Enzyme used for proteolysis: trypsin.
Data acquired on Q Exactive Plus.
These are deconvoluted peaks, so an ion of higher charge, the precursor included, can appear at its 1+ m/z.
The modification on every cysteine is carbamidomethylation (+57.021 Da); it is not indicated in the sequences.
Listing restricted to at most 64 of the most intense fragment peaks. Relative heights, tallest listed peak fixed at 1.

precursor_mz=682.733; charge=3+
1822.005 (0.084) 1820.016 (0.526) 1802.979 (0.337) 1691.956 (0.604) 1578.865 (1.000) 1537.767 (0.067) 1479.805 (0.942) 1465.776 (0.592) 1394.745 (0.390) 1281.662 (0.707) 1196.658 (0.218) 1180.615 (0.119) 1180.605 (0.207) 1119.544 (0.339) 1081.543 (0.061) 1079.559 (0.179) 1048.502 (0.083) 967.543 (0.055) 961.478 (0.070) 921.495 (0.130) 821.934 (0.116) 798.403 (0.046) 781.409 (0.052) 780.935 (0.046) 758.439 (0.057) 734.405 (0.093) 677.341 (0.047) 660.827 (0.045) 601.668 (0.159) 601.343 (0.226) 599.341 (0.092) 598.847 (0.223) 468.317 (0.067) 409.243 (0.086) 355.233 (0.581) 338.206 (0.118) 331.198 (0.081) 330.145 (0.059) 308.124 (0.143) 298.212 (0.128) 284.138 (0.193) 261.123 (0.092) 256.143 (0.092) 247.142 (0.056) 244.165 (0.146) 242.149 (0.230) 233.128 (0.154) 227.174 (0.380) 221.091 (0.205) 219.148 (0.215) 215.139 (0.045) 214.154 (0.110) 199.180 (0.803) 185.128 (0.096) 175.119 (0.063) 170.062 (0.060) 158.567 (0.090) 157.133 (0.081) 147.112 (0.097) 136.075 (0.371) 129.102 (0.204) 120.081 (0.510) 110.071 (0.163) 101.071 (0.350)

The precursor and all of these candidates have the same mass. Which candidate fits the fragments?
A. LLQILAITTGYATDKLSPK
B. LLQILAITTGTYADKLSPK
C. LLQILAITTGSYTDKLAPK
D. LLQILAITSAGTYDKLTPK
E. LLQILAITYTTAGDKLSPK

Pick B, LLQILAITTGTYADKLSPK.

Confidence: 99%
Peak assignments: y1 147.112; y2 244.165; y3 331.198; y7 758.439; y8 921.495; y10 1079.559; y11 1180.615; y12 1281.662; y13 1394.745; y14 1465.776; y15 1578.865; y16 1691.956; y17 1820.016; b2 227.174; b3 355.233; b4 468.317; y1-18 129.102; y15-18^2+ 780.935; y17-17 1802.979; b3-17 338.206; a2 199.180; int(LA-28) 157.133; int(LA) 185.128; int(LQ-28) 214.154; int(IT) 215.139; int(LQ) 242.149; int(ILA) 298.212; imm(Q) 101.071; imm(Y) 136.075